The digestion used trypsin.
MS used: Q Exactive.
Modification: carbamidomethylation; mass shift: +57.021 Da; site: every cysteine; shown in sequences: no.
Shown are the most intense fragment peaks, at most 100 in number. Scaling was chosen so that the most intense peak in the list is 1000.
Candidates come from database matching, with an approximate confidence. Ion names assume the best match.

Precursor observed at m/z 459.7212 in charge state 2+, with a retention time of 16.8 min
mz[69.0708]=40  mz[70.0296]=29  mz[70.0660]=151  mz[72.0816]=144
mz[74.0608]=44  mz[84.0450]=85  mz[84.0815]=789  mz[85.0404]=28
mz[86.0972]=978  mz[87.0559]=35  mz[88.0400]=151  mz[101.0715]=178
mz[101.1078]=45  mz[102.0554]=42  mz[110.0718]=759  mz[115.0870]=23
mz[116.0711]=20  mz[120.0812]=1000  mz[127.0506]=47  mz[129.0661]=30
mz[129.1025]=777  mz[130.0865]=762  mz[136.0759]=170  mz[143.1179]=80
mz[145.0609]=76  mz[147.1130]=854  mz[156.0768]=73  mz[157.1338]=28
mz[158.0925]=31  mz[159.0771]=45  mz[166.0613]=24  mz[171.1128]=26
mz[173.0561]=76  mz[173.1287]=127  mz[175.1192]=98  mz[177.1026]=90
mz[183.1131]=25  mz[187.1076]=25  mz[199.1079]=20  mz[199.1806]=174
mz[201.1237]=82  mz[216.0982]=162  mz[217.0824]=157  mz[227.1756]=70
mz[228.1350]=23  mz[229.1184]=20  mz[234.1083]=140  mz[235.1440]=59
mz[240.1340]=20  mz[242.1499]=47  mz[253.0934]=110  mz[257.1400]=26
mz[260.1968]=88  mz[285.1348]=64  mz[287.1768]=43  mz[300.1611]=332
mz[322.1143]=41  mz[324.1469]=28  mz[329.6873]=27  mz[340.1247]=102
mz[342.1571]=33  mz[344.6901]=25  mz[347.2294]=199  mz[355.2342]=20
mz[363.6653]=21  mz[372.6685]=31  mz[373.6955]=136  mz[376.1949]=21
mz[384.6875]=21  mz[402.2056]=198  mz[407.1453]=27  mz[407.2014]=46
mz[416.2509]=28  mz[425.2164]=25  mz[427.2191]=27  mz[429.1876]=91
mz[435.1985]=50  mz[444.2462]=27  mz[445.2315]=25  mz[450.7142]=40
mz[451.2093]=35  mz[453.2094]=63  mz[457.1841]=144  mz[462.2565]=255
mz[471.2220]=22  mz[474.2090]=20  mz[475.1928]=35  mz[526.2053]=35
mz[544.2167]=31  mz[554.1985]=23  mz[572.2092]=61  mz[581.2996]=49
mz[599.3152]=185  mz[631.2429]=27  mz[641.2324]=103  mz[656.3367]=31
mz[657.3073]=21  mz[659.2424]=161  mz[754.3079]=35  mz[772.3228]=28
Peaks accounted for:
147.1130  y1
260.1968  y2
347.2294  y3
462.2565  y4
599.3152  y5
300.1611  y5++
373.6955  y6++
402.2056  y7++
173.0561  b2
457.1841  b4
572.2092  b5
659.2424  b6
772.3228  b7
129.1025  y1-H2O
130.0865  y1-NH3
444.2462  y4-H2O
445.2315  y4-NH3
581.2996  y5-H2O
554.1985  b5-H2O
641.2324  b6-H2O
88.0400  a1
145.0609  a2
429.1876  a4
544.2167  a5
631.2429  a6
450.7142  precursor-H2O++
451.2093  precursor-NH3++
173.1287  int SI-CO
183.1131  int SI-H2O
201.1237  int SI
253.0934  int HD
257.1400  int FH-CO
285.1348  int FH
322.1143  int HDS-H2O
340.1247  int HDS
342.1571  int GFH
453.2094  int HDSI
84.0815  Imm-K-NH3
86.0972  Imm-L/I
101.1078  Imm-K
110.0718  Imm-H
120.0812  Imm-F
Peptide call: DGFHDSIK - very high
Modified residues: none; Elemental formula: C40H59N11O14; Calculated monoisotopic mass: 917.4243 Da; Mass error: +3.9 ppm; Backbone bonds with an ion: 7 of 7; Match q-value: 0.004; Cleavage: one end was not made by the enzyme